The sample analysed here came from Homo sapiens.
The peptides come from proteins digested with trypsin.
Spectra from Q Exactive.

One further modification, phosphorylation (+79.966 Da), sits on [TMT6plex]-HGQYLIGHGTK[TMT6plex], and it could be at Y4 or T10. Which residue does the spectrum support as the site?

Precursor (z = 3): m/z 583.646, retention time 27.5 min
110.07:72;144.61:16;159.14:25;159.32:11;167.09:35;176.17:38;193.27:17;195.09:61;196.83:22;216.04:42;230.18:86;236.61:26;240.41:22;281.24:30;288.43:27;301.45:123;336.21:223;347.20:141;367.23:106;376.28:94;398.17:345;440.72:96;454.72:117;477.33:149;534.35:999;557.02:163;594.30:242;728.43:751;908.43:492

The site that agrees with y3 at 534.35, y5 at 728.43 and b5 at 908.43 is Y4 and not T10. Answer: Y4 ([TMT6plex]-HGQY[Phospho]LIGHGTK[TMT6plex]).

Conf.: high, 99%
Peaks accounted for: [(110.07, "Imm-H"), (167.09, "internal GH-CO"), (195.09, "internal GH"), (216.04, "Imm-Y(ph)"), (336.21, "y4²⁺"), (367.23, "b1"), (376.28, "y1"), (398.17, "b4²⁺"), (454.72, "b5²⁺"), (477.33, "y2"), (534.35, "y3"), (728.43, "y5"), (908.43, "b5")]